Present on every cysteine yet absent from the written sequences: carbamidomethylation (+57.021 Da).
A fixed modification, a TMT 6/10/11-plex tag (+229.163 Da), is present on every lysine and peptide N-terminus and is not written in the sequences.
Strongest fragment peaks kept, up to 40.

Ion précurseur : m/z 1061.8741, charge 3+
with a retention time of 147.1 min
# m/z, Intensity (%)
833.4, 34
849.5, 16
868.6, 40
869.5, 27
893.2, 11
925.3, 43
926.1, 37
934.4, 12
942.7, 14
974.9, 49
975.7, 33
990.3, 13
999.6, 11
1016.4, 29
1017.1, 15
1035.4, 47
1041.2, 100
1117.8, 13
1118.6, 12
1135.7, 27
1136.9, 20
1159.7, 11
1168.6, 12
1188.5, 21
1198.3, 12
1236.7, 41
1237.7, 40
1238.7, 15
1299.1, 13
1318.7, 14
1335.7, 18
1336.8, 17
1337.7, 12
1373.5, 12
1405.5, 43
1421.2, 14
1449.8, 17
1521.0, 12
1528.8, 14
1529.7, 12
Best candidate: DGQM[+15.9949]LPGEDEPLHALVTANTMENVK, probability 90%
PTMs: oxidation on M4
Chemical formula: C130[13C]8H225N33[15N]2O46S2
Calculated monoisotopic mass: 3182.5993 Da
Precursor error: +0.4 ppm
Source protein: Splicing factor 1 (SF1, Q15637)
Protein positions: 192-216
Species: Homo sapiens
Ion assignments:
849.5	y5
1135.7	y8
1236.7	y9
1335.7	y10
934.4	y15^2
1188.5	b9
833.4	b13^2
868.6	b14^2
925.3	b15^2
974.9	b16^2
1117.8	b19^2
1318.7	y10-NH3 or y22-H2O^2
1136.9	y8 isotope
1237.7	y9 isotope
1336.8	y10 isotope

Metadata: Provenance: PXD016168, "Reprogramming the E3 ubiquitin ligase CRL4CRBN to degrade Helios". Origin (species): Homo sapiens. Sample details: run type: fraction series; strain: Jurkat; material: cells; health: T-cell acute lymphoblastic leukemia cell line; time: 4 hours; tmt channels: vehicle (DMSO) x3, ALV1 1 µM, ALV2 1 µM; fraction: 23. The peptides result from digestion with trypsin. Data were collected with CID fragmentation on Orbitrap Fusion Lumos. Fragment m/z values are accurate only to about 0.5.